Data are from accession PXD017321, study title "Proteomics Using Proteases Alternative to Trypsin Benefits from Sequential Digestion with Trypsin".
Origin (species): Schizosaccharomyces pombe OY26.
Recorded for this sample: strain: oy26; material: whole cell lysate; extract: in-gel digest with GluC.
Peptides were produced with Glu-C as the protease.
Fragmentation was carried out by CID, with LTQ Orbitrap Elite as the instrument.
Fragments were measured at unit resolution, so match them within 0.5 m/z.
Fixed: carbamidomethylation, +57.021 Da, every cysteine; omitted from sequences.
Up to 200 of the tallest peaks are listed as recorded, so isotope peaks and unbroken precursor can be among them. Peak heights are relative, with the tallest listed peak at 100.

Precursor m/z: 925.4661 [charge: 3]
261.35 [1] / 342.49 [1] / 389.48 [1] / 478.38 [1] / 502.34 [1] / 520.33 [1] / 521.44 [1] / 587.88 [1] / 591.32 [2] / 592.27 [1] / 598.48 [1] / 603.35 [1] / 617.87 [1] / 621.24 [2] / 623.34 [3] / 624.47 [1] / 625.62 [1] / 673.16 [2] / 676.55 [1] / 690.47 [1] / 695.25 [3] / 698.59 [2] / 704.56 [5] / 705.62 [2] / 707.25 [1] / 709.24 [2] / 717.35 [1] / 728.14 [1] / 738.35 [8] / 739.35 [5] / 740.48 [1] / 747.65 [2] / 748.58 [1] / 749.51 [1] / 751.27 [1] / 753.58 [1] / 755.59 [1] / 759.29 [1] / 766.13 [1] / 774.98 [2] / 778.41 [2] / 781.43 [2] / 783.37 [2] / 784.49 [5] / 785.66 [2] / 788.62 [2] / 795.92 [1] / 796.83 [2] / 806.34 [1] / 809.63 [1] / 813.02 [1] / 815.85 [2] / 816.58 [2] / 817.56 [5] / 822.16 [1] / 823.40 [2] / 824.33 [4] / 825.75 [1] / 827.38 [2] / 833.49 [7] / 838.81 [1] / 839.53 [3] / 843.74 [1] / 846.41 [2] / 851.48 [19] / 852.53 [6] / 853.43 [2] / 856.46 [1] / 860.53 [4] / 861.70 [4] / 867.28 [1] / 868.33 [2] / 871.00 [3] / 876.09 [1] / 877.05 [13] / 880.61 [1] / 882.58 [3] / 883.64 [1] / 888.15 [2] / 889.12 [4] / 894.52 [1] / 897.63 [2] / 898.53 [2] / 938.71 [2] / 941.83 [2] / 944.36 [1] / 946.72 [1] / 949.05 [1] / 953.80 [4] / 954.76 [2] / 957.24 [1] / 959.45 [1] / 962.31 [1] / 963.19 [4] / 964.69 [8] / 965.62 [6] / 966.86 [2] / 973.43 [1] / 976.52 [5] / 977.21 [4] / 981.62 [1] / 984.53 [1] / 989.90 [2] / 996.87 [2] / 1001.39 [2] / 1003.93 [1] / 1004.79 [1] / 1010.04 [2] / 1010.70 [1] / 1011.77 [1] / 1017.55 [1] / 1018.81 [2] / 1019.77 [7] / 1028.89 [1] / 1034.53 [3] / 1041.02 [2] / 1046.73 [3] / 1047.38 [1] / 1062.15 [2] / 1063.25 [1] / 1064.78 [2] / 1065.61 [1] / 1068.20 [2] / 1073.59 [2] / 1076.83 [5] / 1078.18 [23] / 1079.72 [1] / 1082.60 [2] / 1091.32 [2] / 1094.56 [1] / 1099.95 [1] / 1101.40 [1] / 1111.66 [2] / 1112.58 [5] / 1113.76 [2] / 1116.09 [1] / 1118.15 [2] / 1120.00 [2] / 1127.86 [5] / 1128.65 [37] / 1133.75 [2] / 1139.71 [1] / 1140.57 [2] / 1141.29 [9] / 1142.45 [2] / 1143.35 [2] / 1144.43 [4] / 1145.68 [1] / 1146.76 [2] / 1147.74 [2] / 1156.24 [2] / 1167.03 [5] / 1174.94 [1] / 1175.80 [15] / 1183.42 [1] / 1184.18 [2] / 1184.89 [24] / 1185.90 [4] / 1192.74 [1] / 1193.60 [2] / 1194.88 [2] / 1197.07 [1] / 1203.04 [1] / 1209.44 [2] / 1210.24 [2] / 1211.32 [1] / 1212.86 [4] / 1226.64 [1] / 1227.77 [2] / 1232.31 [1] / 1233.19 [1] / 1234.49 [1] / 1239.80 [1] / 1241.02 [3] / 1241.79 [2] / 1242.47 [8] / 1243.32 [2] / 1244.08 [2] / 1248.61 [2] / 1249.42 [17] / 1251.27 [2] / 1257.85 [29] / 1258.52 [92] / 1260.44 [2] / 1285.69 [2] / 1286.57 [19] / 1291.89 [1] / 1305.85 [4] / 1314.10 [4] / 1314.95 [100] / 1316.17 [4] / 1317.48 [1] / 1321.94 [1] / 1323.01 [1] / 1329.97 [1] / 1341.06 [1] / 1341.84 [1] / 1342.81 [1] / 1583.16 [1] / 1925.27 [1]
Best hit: GFSDLTSDAGLKQLN(deam)DFLLDKSFIE
Confidence in the match: 55%
Close rivals: GFSDLTSDAGLKQ(deam)LNDFLLDKSFIE - 20%; none of these - 25%
Peaks accounted for (best match):
623.34,y5
624.47,y5 isotope
738.35,y6
739.35,y6 isotope
774.98,b15++
833.49,y7-H2O
851.48,y7
852.53,y7 isotope
964.69,y8
965.62,y8 isotope
976.52,y17++
1076.83,b20++
1111.66,y9
1184.18,b22++
1184.89,y21++
1242.47,y22++
1257.85,b23++
1314.10,b24++